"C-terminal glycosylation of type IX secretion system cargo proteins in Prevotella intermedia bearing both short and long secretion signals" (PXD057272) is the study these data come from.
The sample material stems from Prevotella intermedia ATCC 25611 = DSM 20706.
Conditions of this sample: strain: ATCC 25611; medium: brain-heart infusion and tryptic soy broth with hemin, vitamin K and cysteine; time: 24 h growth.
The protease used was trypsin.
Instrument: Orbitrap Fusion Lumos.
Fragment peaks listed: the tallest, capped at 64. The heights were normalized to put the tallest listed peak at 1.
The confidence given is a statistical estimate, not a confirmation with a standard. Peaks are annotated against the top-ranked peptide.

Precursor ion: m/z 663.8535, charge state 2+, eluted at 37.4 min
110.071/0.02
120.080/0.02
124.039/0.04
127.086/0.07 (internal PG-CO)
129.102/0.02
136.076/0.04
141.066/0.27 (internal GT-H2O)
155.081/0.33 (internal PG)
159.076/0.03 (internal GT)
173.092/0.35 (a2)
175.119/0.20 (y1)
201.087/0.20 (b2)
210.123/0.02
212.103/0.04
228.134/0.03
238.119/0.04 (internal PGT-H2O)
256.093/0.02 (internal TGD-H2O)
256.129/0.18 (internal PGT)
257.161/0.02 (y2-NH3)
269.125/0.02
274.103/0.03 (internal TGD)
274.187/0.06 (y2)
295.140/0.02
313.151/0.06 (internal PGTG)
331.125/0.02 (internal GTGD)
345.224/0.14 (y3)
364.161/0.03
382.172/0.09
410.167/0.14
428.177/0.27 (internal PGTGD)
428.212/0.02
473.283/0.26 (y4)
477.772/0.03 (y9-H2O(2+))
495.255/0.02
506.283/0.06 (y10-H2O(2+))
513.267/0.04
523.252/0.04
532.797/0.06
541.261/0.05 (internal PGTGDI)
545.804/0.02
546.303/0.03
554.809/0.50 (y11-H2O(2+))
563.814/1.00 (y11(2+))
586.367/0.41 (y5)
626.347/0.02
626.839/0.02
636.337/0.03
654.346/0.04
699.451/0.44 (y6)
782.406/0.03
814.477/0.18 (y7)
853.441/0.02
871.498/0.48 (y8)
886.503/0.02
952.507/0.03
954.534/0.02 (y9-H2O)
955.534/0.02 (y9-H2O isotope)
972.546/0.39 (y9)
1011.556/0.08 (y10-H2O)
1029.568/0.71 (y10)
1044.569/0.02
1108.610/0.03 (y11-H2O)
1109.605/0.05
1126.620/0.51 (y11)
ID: GE[Methyl]PGTGDIIQAVR
How sure: 90%
Modifications: methylation on E2; Formula: C56H95N17O20; Calculated mass: 1325.6939 Da; Mass error: -1.1 ppm; Cleavages seen: 11 of 12; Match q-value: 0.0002; Species: Prevotella intermedia; Precursor neutral mass: 1325.692 Da; Residues whose order the peaks leave open: G1-E2